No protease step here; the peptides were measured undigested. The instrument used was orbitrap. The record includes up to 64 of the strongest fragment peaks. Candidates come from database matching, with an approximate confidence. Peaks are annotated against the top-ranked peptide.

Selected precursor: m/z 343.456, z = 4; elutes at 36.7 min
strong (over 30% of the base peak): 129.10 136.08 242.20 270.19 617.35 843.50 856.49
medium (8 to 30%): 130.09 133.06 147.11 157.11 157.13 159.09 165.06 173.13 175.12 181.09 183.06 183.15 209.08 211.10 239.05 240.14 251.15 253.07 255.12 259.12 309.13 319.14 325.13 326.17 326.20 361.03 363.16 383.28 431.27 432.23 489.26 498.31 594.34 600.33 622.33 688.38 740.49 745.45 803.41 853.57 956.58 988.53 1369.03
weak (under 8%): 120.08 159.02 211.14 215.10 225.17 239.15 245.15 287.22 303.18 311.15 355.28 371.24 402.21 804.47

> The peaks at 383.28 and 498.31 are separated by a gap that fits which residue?
Observed 115.03, residue mass 115.03, matched to aspartate (D).

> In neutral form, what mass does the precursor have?
That works out to 1369.795 Da: (m/z − 1.00728) × 4.

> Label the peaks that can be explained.
147.11 y1
431.27 y3
617.35 y4
745.45 y5
988.53 y7
270.19 b2
383.28 b3
498.31 b4
129.10 y1-18
130.09 y1-17
600.33 y4-17
856.49 y6-17
242.20 a2
355.28 a3
159.09 immonium W

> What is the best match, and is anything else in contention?
RLIDQKWQRK
Probability: 99%

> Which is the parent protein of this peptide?
Erythroid differentiation-related factor 1 (EDRF1, Q3B7T1), residues 183 to 192.

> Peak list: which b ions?
b2, b3 and b4.